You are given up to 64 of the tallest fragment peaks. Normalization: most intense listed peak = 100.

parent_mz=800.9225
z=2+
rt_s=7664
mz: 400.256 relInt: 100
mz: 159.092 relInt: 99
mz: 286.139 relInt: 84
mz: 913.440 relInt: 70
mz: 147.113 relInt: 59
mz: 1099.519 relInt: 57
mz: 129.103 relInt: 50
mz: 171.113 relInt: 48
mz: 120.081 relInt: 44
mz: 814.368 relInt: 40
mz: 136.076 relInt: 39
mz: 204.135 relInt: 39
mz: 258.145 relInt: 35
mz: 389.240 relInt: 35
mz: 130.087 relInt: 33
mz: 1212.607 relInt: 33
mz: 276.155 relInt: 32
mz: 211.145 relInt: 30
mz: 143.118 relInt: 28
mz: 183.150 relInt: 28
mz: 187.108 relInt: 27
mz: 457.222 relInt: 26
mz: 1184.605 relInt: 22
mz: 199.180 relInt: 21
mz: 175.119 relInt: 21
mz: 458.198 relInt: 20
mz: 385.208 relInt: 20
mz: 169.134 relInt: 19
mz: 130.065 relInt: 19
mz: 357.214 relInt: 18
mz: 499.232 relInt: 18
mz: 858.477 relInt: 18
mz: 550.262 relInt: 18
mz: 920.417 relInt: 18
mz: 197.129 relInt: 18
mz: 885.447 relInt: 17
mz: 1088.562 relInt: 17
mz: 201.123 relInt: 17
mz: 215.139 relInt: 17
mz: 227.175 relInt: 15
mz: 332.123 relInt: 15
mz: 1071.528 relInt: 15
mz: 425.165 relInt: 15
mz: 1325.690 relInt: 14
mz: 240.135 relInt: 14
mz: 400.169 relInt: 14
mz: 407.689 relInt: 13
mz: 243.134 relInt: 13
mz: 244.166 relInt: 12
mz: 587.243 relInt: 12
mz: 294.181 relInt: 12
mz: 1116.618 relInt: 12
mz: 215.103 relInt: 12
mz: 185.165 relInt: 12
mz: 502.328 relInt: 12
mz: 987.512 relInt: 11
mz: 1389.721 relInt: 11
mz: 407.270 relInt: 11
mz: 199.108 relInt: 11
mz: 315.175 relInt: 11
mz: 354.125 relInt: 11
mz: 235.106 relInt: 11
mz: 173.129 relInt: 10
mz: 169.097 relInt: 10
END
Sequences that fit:
- RDADELNVWILEK: firm
Monoisotopic mass: 1599.8257 Da | Mass error: +3.0 ppm | Intensity explained: 44% | Bonds covered: 8 of 12 | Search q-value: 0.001 | From protein: Spectrin alpha chain (spc-1, Q21408) | Organism: Caenorhabditis elegans | Observed mass: 1599.830 Da
Annotation: [(129.103, "y1-H2O"), (130.087, "y1-NH3"), (147.113, "y1"), (159.092, "imm W"), (258.145, "y2-H2O"), (276.155, "y2"), (315.175, "a3"), (389.240, "y3"), (407.689, "b7 2+"), (457.222, "b8 2+"), (458.198, "b4"), (502.328, "y4"), (550.262, "b9 2+"), (587.243, "b5"), (814.368, "b7"), (885.447, "a8"), (913.440, "b8"), (1071.528, "a9"), (1099.519, "b9"), (1184.605, "a10"), (1212.607, "b10"), (1325.690, "b11")]

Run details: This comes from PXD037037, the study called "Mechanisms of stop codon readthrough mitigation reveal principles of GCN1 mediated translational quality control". Organisms in this study: Caenorhabditis elegans and Homo sapiens. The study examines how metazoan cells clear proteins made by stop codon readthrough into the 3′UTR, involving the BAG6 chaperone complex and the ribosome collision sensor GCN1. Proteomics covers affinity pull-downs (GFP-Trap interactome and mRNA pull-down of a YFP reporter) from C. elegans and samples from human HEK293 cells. The protease used was trypsin. Setup: Q Exactive HF, HCD.